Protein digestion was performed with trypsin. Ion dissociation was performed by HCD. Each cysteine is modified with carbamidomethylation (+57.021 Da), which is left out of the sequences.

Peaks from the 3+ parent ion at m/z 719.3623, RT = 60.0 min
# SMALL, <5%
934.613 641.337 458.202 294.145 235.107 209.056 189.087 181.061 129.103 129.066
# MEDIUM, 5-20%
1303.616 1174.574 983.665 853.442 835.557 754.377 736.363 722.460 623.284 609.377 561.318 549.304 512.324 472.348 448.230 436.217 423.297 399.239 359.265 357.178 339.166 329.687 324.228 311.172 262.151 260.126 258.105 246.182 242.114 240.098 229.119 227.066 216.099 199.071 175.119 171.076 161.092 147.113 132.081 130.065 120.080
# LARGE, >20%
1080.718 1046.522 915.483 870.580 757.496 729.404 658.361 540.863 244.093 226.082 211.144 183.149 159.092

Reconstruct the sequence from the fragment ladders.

The precursor appears at m/z 719.3623 with charge 3+; its neutral mass is 2155.065 Da.

Starting from water plus a proton (19.018), the y series reads from the C-terminus:
y1 175.119: +156.101 = R
y2 262.151: +87.032 = S
y3 448.230: +186.079 = W
y4 561.318: +113.088 = L/I
y5 658.361: +97.043 = P
y6 729.404: +71.043 = A
y7 915.483: +186.079 = W
y8 1046.522: +131.039 = M
y9 1174.574: +128.052 = Q
y10 1303.616: +129.042 = E
Whole peptide (MH+) minus the last y ion: 852.46 = unidentified residues

b ladder (N-terminus first), start = proton (1.007):
b2 189.087: +188.080 = a gap, perhaps G + M, or S + T
b3 260.126: +71.039 = A
b? 754.377: +494.251 = unidentified residues
b? 853.442: +99.065 = V

These steps get as far as <gap 188.080>A<gap 494.251>VEQMWAPLWSR, leaving the gaps open. Any L could be I.

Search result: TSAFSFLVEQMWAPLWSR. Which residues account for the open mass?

188.080 Da is TS, whose residues add up to 188.080.
494.251 Da is FSFL, whose residues add up to 494.253.
The peptide's calculated mass is 2155.056 Da.

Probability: 0.99
Peak annotations:
m/z 120.080: immonium F
m/z 159.092: immonium W
m/z 161.092: a2
m/z 171.076: b2-H2O
m/z 175.119: y1
m/z 183.149: int. PL-CO
m/z 189.087: b2
m/z 211.144: int. PL
m/z 229.119: int. VE
m/z 235.107: int. FS
m/z 242.114: b3-H2O
m/z 260.126: b3
m/z 262.151: y2
m/z 329.687: y5++
m/z 339.166: int. VEQ-H2O
m/z 357.178: int. VEQ
m/z 448.230: y3
m/z 561.318: y4
m/z 623.284: b6-H2O
m/z 641.337: y5-NH3
m/z 658.361: y5
m/z 729.404: y6
m/z 736.363: b7-H2O
m/z 754.377: b7
m/z 853.442: b8
m/z 915.483: y7
m/z 1046.522: y8
m/z 1174.574: y9
m/z 1303.616: y10